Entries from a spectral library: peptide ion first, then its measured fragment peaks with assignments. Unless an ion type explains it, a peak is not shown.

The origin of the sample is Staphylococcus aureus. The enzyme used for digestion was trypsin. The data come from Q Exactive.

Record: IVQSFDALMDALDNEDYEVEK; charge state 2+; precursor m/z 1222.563
185.165,0.18 "a_2"
213.159,0.17 "b_2"
341.218,0.13 "b_3"
350.135,0.16 "int SFD"
375.224,0.30 "y_3"
410.240,0.16 "b_4-H2O"
421.173,0.21 "int SFDA"
428.249,0.19 "b_4"
478.193,0.23 "int QSFD"
504.266,0.25 "y_4"
557.308,0.18 "b_5-H2O"
667.330,0.29 "y_5"
743.368,0.31 "b_7-H2O"
761.383,0.57 "b_7"
782.357,0.27 "y_6"
856.461,0.16 "b_8-H2O"
874.462,0.19 "b_8"
1025.444,0.68 "y_8"
1140.462,0.68 "y_9"
1253.554,0.42 "y_10"
1324.587,0.67 "y_11"
1439.610,0.93 "y_12"
1570.655,1.00 "y_13"
1683.745,0.42 "y_14"
1754.770,0.29 "y_15"
1869.813,0.35 "y_16"
Posterior probability: 0.99

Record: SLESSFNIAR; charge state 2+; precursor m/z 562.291
173.128,0.21 "a_2"
175.119,0.04 "y_1"
201.123,0.08 "b_2"
456.256,0.04 "y_4-NH3"
473.281,0.09 "y_4"
620.350,0.13 "y_5"
707.382,0.21 "y_6"
794.414,0.67 "y_7"
905.446,0.15 "y_8-H2O"
923.457,1.00 "y_8"
Posterior probability: 0.99